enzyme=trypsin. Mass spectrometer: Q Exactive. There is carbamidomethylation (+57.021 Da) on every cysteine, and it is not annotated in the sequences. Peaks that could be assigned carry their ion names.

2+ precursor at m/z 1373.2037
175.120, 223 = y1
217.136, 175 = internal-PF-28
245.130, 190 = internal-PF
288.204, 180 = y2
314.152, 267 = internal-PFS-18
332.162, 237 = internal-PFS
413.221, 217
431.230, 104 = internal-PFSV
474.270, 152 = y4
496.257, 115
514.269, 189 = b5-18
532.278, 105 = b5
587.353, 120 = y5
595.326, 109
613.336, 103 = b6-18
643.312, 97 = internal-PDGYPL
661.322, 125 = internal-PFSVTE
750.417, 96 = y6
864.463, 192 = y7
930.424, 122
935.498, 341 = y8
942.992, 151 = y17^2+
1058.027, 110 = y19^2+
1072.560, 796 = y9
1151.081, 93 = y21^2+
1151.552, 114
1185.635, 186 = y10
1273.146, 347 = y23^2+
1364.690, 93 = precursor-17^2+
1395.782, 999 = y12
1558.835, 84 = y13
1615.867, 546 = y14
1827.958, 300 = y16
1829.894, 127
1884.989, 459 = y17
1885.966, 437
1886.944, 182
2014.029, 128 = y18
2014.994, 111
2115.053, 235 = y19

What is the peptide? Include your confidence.
SLPFSVTEGPDGYPLIHANYLGEIR
Assignment confidence: 0.99
Close rivals: none in contention

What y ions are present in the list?
y1, y2, y4, y5, y6, y7, y8, y9, y10, y12, y13, y14, y16, y17, y18, y19, y21 and y23.